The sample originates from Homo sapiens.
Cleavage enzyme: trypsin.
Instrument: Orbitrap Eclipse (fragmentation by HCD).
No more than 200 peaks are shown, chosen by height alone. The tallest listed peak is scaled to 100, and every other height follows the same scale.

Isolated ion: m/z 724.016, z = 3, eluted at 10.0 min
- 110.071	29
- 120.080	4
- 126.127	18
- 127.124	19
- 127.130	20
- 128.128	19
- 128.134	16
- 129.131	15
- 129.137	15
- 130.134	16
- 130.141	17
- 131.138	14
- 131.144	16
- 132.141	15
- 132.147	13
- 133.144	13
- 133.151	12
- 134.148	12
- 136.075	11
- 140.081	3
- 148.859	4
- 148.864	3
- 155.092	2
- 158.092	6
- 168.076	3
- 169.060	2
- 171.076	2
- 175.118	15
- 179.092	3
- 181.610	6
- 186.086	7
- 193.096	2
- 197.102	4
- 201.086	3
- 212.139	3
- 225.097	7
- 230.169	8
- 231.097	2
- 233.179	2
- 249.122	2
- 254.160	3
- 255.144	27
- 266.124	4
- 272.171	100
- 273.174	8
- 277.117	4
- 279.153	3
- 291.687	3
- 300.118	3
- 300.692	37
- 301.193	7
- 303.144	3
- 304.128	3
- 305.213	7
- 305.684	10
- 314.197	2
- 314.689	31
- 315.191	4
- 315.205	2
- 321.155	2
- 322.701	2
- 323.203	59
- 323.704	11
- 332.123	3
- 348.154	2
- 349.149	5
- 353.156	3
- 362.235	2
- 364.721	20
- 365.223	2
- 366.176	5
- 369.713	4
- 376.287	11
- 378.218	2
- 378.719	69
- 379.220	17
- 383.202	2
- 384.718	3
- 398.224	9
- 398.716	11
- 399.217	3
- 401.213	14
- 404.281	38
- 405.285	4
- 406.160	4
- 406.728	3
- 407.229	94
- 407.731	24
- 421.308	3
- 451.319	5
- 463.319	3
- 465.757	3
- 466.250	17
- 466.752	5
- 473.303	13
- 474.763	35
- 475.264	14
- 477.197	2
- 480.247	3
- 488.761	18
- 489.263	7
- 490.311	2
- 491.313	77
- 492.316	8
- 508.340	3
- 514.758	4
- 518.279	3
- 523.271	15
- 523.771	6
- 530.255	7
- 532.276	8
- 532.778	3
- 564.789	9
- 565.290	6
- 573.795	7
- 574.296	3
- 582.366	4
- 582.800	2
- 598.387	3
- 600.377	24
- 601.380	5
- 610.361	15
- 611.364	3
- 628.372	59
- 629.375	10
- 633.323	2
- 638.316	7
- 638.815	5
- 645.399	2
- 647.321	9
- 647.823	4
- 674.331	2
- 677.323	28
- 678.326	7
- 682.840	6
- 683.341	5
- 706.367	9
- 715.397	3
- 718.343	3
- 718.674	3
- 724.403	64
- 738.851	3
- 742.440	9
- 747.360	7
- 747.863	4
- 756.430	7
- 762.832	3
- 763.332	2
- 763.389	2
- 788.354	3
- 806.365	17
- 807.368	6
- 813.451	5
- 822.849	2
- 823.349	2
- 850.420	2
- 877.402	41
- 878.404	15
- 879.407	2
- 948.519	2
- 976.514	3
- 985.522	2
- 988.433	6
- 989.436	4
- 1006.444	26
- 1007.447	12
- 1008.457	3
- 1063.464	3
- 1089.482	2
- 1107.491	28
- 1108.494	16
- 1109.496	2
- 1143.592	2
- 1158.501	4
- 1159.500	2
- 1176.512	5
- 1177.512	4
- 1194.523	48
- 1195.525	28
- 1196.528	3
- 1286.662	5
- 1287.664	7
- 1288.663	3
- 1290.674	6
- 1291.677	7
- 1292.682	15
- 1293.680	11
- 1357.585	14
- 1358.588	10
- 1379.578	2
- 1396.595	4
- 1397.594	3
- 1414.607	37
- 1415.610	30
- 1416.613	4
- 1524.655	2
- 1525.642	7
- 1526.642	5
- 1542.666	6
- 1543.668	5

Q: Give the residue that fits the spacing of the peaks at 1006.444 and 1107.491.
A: The difference is 101.047, which corresponds to threonine (T), residue mass 101.048.

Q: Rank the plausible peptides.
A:
1. [TMTpro]-VSHQGYSTEAEFEEPR, 99%

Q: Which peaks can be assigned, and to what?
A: 175.118 [y1], 272.171 [y2], 401.213 [y3], 530.255 [y4], 677.323 [y5], 806.365 [y6], 877.402 [y7], 1006.444 [y8], 1107.491 [y9], 1194.523 [y10], 1357.585 [y11], 1414.607 [y12], 1542.666 [y13], 404.281 [b1], 491.313 [b2], 628.372 [b3], 314.689 [b3 2+], 756.430 [b4], 378.719 [b4 2+], 813.451 [b5], 407.229 [b5 2+], 976.514 [b6], 488.761 [b6 2+], 532.276 [b7 2+], 582.800 [b8 2+], 647.321 [b9 2+], 682.840 [b10 2+], 747.360 [b11 2+], 158.092 [y1-NH3], 254.160 [y2-H2O], 255.144 [y2-NH3], 383.202 [y3-H2O], 788.354 [y6-H2O], 988.433 [y8-H2O], 1089.482 [y9-H2O], 1176.512 [y10-H2O], 1396.595 [y12-H2O], 1524.655 [y13-H2O], 1525.642 [y13-NH3], 762.832 [y13-H2O 2+], 473.303 [b2-H2O], 610.361 [b3-H2O], 305.684 [b3-H2O 2+], 369.713 [b4-H2O 2+], 398.224 [b5-H2O 2+], 398.716 [b5-NH3 2+], 480.247 [b6-NH3 2+], 523.271 [b7-H2O 2+], 573.795 [b8-H2O 2+], 638.316 [b9-H2O 2+], 674.331 [b10-NH3 2+], 738.851 [b11-NH3 2+], 376.287 [a1], 463.319 [a2], 600.377 [a3], 948.519 [a6], 718.343 [precursor-NH3 3+], 186.086 [internal QG], 197.102 [internal SH-CO], 201.086 [internal EA], 225.097 [internal SH], 231.097 [internal TE], 249.122 [internal EF-CO], 266.124 [internal HQ], 277.117 [internal EF], 348.154 [internal AEF], 349.149 [internal QGY], 353.156 [internal SHQ], 406.160 [internal EFE], 477.197 [internal EAEF], 110.071 [H immonium], 120.080 [F immonium], 136.075 [Y immonium], 305.213 [intact tag], 126.127 [reporter ion], 127.124 [reporter ion], 127.130 [reporter ion], 128.128 [reporter ion], 128.134 [reporter ion], 129.131 [reporter ion], 129.137 [reporter ion], 130.134 [reporter ion], 130.141 [reporter ion], 131.138 [reporter ion], 131.144 [reporter ion], 132.141 [reporter ion], 132.147 [reporter ion], 133.144 [reporter ion], 133.151 [reporter ion], 134.148 [reporter ion], 273.174 [y2 13C], 315.191 [b3 2+ 13C], 379.220 [b4 2+ 13C], 399.217 [b5-NH3 2+ 13C], 405.285 [b1 13C], 407.731 [b5 2+ 13C], 489.263 [b6 2+ 13C], 492.316 [b2 13C], 523.771 [b7-H2O 2+ 13C], 532.778 [b7 2+ 13C], 574.296 [b8-H2O 2+ 13C], 601.380 [a3 13C], 611.364 [b3-H2O 13C], 629.375 [b3 13C], 638.815 [b9-H2O 2+ 13C], 647.823 [b9 2+ 13C], 678.326 [y5 13C], 683.341 [b10 2+ 13C], 718.674 [precursor-NH3 3+ 13C], 747.863 [b11 2+ 13C], 763.332 [y13-H2O 2+ 13C], 807.368 [y6 13C], 878.404 [y7 13C], 879.407 [y7 13C2], 989.436 [y8-H2O 13C], 1007.447 [y8 13C], 1008.457 [y8 13C2], 1108.494 [y9 13C], 1109.496 [y9 13C2], 1177.512 [y10-H2O 13C], 1195.525 [y10 13C], 1196.528 [y10 13C2], 1358.588 [y11 13C], 1397.594 [y12-H2O 13C], 1415.610 [y12 13C], 1416.613 [y12 13C2], 1526.642 [y13-NH3 13C], 1543.668 [y13 13C]

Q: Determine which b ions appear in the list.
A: b1, b2, b3, b4, b5, b6, b7, b8, b9, b10 and b11.

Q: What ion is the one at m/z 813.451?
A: Identity of m/z 813.451: b5 - the first 5 residues (VSHQG), charge 1+.

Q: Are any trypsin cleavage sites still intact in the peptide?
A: None were missed.